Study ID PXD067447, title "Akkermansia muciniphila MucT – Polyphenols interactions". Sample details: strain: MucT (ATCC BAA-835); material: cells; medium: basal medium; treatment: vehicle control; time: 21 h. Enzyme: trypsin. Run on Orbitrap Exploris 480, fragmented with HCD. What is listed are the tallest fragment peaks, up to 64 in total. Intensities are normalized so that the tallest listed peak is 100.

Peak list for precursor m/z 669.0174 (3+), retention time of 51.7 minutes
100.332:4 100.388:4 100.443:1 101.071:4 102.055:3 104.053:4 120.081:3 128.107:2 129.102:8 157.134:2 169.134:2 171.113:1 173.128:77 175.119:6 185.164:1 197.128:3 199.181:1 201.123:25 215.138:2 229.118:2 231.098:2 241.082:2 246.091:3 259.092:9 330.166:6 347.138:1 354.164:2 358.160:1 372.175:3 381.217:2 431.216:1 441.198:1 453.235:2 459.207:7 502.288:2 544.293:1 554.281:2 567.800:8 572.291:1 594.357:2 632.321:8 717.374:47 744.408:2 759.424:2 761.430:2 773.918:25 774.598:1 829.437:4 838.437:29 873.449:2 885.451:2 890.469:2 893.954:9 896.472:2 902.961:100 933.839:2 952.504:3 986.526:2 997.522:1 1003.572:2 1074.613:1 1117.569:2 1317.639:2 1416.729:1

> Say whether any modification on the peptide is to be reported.
The answer is no.

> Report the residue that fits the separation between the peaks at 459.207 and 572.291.
Here the gap is 113.084, a match for leucine or isoleucine (L/I) with its residue mass of 113.084.

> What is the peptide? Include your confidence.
{"TVEEIVAEMLETRLSER": "99%"}

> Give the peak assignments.
- y(1)+, 175.119
- y(6)+, 761.430
- y(6)++, 381.217
- y(7)+, 890.469
- y(9)++, 567.800
- y(10)++, 632.321
- y(12)++, 717.374
- y(13)++, 773.918
- y(14)++, 838.437
- y(15)++, 902.961
- b(2)+, 201.123
- b(3)+, 330.166
- b(4)+, 459.207
- b(5)+, 572.291
- y(7)-NH3+, 873.449
- y(8)-NH3+, 986.526
- y(9)-NH3+, 1117.569
- y(11)-NH3+, 1317.639
- y(14)-H2O++, 829.437
- y(15)-H2O++, 893.954
- b(4)-H2O+, 441.198
- b(5)-H2O+, 554.281
- a(2)+, 173.128
- a(4)+, 431.216
- VA internal, 171.113
- VE internal, 229.118
- ET internal, 231.098
- EE-H2O internal, 241.082
- EE internal, 259.092
- EEI-H2O internal, 354.164
- VEE internal, 358.160
- EEI internal, 372.175
- imm(E), 102.055
- imm(M), 104.053

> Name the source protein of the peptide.
Sulfate adenylyltransferase subunit 2 (cysD, B2URN8), residues 265 to 281.

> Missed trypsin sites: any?
1 left uncut: after R13.